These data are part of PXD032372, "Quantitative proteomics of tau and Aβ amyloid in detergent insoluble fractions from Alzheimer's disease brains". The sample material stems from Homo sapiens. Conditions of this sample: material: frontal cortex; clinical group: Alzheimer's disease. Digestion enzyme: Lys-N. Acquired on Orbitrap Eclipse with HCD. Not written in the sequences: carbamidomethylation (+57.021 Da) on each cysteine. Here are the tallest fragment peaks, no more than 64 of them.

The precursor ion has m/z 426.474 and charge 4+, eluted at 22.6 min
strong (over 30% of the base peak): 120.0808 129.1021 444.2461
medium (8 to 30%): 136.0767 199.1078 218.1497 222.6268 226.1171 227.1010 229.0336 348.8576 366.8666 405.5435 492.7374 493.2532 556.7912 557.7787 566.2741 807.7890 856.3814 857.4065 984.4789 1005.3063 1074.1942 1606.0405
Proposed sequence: KEEARSPADKFPEKA (fairly confident)
PTMs: none
Explained intensity: 37%
Protein: Neurofilament heavy polypeptide (NEFH, P12036)
Neutral mass: 1701.867 Da
Order not shown by the fragments: K1-D9, P12-E13, K14-A15
Fragment matches:
218.1497 → y(2)+
444.2461 → y(4)+
222.6268 → y(4)++
984.4789 → b(9)+
492.7374 → b(9)++
556.7912 → b(10)++
493.2532 → y(9)-NH3++
120.0808 → imm F